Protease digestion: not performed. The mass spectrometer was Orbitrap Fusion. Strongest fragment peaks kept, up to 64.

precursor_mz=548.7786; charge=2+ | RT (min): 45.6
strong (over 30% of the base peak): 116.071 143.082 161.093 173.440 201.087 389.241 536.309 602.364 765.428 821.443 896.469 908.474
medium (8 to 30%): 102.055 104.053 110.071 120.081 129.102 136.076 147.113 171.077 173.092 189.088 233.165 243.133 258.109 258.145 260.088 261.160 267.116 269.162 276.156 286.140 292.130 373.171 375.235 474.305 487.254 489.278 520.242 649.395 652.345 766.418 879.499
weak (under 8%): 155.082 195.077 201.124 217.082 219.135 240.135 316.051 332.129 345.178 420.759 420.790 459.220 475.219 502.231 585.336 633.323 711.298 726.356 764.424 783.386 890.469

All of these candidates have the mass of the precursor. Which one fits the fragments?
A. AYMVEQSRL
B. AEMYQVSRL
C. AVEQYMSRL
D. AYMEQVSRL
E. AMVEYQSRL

Answer: B, AEMYQVSRL.

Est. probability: 0.99
Ion assignments: 765.428 [y6], 896.469 [y7], 602.364 [y5], 201.087 [b2], 474.305 [y4], 136.076 [imm. Y], 173.092 [a2], 375.235 [y3], 102.055 [imm. E], 104.053 [imm. M], 585.336 [y5-17], 332.129 [b3]